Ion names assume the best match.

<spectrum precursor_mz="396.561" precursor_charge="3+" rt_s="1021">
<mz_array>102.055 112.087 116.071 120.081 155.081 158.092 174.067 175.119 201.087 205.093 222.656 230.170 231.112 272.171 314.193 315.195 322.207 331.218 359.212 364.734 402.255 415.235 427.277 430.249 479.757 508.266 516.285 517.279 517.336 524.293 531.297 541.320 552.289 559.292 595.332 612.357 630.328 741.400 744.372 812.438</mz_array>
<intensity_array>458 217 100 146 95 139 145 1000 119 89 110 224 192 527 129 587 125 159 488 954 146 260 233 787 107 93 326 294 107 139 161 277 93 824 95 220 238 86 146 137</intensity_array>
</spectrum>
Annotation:
102.055 → E immonium
112.087 → R-NH3 immonium
158.092 → y1-NH3
175.119 → y1
201.087 → internal AE
222.656 → y3++
230.170 → whole tag
314.193 → y2-NH3
315.195 → y5++
331.218 → y2
359.212 → b1
402.255 → a2
415.235 → y7++
427.277 → y3-NH3
430.249 → b2
531.297 → a3
541.320 → y4-NH3
559.292 → b3
612.357 → y5-NH3
630.328 → b4
741.400 → y6-NH3
744.372 → b5
812.438 → y7-NH3
Sequence: (tmt)-EAEANLRR
How sure: 0.99
Formula: C46[13C]4H87N16[15N]O16 | Matched intensity: 66% | Cleavages seen: 7 of 7 | Measured neutral mass: 1186.661 Da | Residues the ladder does not order: none

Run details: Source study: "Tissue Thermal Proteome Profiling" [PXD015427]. Source organism: Rattus norvegicus. Enzyme used for proteolysis: trypsin. Measured on Q Exactive (HCD).